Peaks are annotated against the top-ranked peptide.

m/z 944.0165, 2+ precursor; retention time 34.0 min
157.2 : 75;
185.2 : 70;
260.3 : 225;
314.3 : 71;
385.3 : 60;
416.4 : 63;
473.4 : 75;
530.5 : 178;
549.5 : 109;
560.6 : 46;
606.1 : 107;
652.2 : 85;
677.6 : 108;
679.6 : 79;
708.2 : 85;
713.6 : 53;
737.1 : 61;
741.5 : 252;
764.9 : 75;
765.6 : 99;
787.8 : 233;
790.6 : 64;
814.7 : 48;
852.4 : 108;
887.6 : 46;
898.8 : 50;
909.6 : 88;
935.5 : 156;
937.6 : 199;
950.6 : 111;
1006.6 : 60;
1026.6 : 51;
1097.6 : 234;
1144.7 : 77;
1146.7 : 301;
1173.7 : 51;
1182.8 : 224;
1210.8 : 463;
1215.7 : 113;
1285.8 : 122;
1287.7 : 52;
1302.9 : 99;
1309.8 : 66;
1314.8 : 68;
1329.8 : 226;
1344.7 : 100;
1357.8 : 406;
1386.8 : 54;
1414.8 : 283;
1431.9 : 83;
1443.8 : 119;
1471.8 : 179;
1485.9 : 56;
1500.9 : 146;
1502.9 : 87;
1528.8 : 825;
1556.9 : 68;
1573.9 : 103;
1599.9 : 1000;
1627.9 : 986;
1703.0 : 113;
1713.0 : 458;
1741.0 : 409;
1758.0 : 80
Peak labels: 260.3 [y2 +IK] | 416.4 [y4 +GV] | 473.4 [y5 +G] | 530.5 [y6 +G] | 677.6 [y7 +F] | 790.6 [y8 +L] | 950.6 [y9 +C(+57.02)] | 1146.7 [y11 +PV] | 1302.9 [y12 +R] | 652.2 [y12(2+)] | 1431.9 [y13 +E] | 1502.9 [y14 +A] | 1573.9 [y15 +A] | 787.8 [y15(2+)] | 1703.0 [y16 +E] | 852.4 [y16(2+)] | 185.2 [b2 +AI] | 314.3 [b3 +E] | 385.3 [b4 +A] | 741.5 [b7 +AER] | 937.6 [b9 +PV] | 1097.6 [b10 +C(+57.02)] | 549.5 [b10(2+)] | 1210.8 [b11 +L] | 606.1 [b11(2+)] | 1357.8 [b12 +F] | 679.6 [b12(2+)] | 1414.8 [b13 +G] | 1471.8 [b14 +G] | 1528.8 [b15 +G] | 764.9 [b15(2+)] | 1627.9 [b16 +V] | 814.7 [b16(2+)] | 1741.0 [b17 +I] | 1285.8 [y12-NH3] | 1485.9 [y14-NH3] | 1556.9 [y15-NH3] | 157.2 [a2] | 713.6 [a7] | 909.6 [a9] | 1329.8 [a12] | 1386.8 [a13] | 1443.8 [a14] | 1500.9 [a15] | 1599.9 [a16] | 1713.0 [a17]
Call: AIEAAERPVC(+57.02)LFGGGVIK, 90%
PTMs: carbamidomethylation on C10 | Molecular formula: C84H139N23O24S | Monoisotopic mass: 1886.0084 Da | Precursor error: +5.3 ppm | Bonds covered: 15 of 17 | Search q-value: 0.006 | Precursor neutral mass: 1886.018 Da | Order taken from the database: A1-I2, P8-V9

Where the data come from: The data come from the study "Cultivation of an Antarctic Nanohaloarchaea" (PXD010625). Recorded for this sample: run type: fraction series; organism: Candidatus Nanohaloarchaeum antarcticus with Halorubrum lacusprofundi (enrichment co-culture); material: cells (whole cell protein extract); extract: SDS-PAGE gel slice, in-gel trypsin digest; fraction: gel slice 95-175 kDa. Protein cleavage by trypsin. The spectra were recorded on Orbitrap Fusion Lumos. Fragment masses are of low resolution, good to about 0.5 m/z.